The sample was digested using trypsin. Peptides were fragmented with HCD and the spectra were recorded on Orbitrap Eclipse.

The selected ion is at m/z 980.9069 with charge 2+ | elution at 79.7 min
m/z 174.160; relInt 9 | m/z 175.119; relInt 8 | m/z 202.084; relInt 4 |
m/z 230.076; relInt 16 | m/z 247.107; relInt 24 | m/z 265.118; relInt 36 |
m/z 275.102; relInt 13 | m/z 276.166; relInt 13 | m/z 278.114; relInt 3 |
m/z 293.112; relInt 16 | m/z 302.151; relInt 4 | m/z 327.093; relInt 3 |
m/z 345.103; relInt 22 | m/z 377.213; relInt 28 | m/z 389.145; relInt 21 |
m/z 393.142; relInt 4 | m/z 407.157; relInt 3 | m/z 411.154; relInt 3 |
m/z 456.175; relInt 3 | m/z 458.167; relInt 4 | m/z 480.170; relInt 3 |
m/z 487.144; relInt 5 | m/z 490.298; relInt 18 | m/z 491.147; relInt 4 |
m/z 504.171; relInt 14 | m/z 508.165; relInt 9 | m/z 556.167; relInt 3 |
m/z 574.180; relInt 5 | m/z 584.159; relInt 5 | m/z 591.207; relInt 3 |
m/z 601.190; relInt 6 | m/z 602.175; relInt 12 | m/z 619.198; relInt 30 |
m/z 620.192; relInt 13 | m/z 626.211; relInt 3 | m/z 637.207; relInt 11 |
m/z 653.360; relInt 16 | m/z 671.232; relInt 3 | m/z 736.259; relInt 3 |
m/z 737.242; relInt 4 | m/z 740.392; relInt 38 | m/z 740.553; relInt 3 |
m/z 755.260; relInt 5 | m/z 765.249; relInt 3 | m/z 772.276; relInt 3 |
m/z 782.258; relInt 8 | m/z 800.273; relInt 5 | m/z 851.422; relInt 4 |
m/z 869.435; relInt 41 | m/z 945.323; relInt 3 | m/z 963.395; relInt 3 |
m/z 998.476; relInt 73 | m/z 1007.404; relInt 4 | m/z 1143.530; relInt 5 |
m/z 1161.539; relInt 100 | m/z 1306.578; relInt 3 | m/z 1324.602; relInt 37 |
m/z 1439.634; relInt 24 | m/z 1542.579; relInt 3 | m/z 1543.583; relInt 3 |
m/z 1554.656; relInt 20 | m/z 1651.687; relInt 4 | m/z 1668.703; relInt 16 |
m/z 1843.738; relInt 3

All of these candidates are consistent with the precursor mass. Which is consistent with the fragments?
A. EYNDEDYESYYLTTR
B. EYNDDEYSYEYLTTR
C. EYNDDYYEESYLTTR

Result: C, EYNDDYYEESYLTTR.

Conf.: near certain
Interpreted peaks:
- 175.119: y(1)
- 230.076: int. ND
- 265.118: a(2)
- 275.102: b(2)-H2O
- 276.166: y(2)
- 278.114: int. YN
- 293.112: b(2)
- 345.103: int. NDD
- 377.213: y(3)
- 389.145: b(3)-H2O
- 393.142: int. YND
- 407.157: b(3)
- 456.175: int. YYE
- 490.298: y(4)
- 504.171: b(4)-H2O
- 508.165: int. YNDD
- 619.198: b(5)-H2O
- 637.207: b(5)
- 653.360: y(5)
- 740.392: y(6)
- 772.276: a(6)
- 782.258: b(6)-H2O
- 800.273: b(6)
- 851.422: y(7)-H2O
- 869.435: y(7)
- 945.323: b(7)-H2O
- 998.476: y(8)
- 1143.530: y(9)-H2O
- 1161.539: y(9)
- 1324.602: y(10)
- 1439.634: y(11)
- 1554.656: y(12)
- 1651.687: y(13)-NH3
- 1668.703: y(13)